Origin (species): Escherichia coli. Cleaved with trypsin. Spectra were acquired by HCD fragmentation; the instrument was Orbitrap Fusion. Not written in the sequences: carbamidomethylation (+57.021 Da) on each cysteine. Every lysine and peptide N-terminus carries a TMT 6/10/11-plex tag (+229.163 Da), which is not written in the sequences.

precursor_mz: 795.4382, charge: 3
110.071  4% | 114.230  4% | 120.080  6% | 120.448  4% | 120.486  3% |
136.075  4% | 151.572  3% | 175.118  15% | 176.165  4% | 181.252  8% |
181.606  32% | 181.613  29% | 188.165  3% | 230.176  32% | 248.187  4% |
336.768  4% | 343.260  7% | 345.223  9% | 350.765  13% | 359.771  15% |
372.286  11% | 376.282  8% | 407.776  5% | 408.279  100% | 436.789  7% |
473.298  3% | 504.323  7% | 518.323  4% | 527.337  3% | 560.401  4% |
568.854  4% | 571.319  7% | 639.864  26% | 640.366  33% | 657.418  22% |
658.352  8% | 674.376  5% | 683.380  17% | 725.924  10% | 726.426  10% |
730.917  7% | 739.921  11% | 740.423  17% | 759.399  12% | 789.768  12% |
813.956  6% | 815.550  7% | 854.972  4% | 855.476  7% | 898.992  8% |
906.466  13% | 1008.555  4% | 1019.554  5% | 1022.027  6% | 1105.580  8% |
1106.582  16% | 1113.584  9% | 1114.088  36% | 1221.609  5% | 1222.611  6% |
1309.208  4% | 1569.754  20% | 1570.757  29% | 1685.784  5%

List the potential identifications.
LKN[Deamidated]GYQDSLFTSPEVAR 0.99

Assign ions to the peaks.
  175.12 y1
  345.22 y3
  571.32 y5
  658.35 y6
  759.40 y7
  906.47 y8
  1019.55 y9
  1106.58 y10
  1221.61 y11
  1569.75 y14
  343.26 b1
  350.77 b2^2
  815.55 b3
  408.28 b3^2
  436.79 b4^2
  518.32 b5^2
  639.86 b7^2
  683.38 b8^2
  739.92 b9^2
  1105.58 b16^2
  674.38 b8-18^2
  730.92 b9-18^2
  854.97 b11-18^2
  855.48 b11-17^2
  898.99 b12-17^2
  789.77 precursor-17^3
  120.08 Imm-F
  136.08 Imm-Y
  640.37 b7^2+i
  740.42 b9^2+i
  1222.61 y11+i
  1570.76 y14+i

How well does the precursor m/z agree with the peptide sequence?
The theoretical value, m/z 795.4336, yields a relative error of +5.8 ppm.

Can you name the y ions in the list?
y1, y3, y5, y6, y7, y8, y9, y10, y11 and y14.

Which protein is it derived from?
Glucose-1-phosphatase (agp, P19926), residues 265 to 281.